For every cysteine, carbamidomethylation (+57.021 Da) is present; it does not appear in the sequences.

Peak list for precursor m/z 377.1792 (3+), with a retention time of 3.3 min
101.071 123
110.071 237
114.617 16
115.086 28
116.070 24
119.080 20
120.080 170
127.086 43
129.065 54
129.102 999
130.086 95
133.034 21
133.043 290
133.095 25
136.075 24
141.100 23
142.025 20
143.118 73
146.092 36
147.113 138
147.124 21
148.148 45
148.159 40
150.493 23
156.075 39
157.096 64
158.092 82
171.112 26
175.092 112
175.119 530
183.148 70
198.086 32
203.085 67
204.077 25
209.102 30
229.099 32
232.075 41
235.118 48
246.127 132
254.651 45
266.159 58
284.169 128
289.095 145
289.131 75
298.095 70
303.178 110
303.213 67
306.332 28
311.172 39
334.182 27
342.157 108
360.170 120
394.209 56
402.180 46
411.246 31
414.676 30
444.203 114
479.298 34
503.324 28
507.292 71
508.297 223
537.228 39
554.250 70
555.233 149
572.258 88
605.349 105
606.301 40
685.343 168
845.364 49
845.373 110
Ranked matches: {"GVGACIQCHK": "very strong"}
Precursor mass error: -0.9 ppm
Intensity explained: 48%
Bond coverage: 7 of 9
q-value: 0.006
Marked peaks: 129.102 (a2); 133.043 (C(cam) immonium); 110.071 (H immonium); 685.343 (y5); 555.233 (y4-NH3); 289.095 (internal GAC); 147.113 (y1); 284.169 (y2); 101.071 (Q immonium); 444.203 (y3); 845.373 (y6); 130.086 (y1-NH3); 572.258 (y4); 554.250 (y4-H2O); 157.096 (b2); 266.159 (y2-H2O); 402.180 (internal CIQ); 414.676 (y6-NH3 2+)

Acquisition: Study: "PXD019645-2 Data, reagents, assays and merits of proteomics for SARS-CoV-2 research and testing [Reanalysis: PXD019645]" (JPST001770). Protein cleavage by trypsin. Instrument: Orbitrap Fusion Lumos.